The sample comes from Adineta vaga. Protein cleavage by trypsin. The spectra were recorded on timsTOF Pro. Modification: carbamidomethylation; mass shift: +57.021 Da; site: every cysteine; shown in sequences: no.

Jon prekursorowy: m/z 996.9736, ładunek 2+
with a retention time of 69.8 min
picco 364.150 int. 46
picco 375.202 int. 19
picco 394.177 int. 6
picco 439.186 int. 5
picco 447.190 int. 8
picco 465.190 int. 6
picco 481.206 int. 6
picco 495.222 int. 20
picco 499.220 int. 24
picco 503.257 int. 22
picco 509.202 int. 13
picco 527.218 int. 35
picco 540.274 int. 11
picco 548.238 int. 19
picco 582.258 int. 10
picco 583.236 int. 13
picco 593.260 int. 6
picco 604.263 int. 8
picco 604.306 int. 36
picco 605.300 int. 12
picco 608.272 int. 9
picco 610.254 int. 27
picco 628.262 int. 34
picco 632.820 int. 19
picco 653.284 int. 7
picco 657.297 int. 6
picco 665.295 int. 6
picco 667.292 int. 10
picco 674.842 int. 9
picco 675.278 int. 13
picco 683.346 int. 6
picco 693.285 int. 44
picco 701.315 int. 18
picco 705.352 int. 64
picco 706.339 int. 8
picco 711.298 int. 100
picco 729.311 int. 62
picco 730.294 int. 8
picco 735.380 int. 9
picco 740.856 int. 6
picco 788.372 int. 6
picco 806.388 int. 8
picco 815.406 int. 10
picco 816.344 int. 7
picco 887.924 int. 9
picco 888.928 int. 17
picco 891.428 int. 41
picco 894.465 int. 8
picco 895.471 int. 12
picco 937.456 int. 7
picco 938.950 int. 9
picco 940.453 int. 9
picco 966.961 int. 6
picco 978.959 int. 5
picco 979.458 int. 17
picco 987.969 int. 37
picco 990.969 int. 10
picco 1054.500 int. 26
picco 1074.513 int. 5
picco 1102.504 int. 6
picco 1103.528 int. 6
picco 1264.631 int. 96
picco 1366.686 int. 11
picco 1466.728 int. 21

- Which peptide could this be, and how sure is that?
  TDFYTTPIYWTTQNNK
How sure: high, 99%
Not ruled out: none

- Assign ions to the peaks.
  b3: 364.15
y3: 375.20
a4: 499.22
y4: 503.26
b4-H2O: 509.20
b4: 527.22
y5: 604.31
b5-H2O: 610.25
b5: 628.26
y10²⁺: 632.82
y11-NH3²⁺: 674.84
y11²⁺: 683.35
a6: 701.32
y6: 705.35
b6-H2O: 711.30
b6: 729.31
y13-H2O²⁺: 806.39
y13²⁺: 815.41
y14²⁺: 888.93
y7: 891.43
y15-H2O²⁺: 937.46
parent-H2O²⁺: 987.97
y8: 1054.50
a9: 1074.51
b9: 1102.50
y10: 1264.63
y12: 1466.73

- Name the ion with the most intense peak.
  The signal at m/z 711.298 corresponds to b6-H2O, namely the first 6 residues (TDFYTT), charge 1+ after loss of water.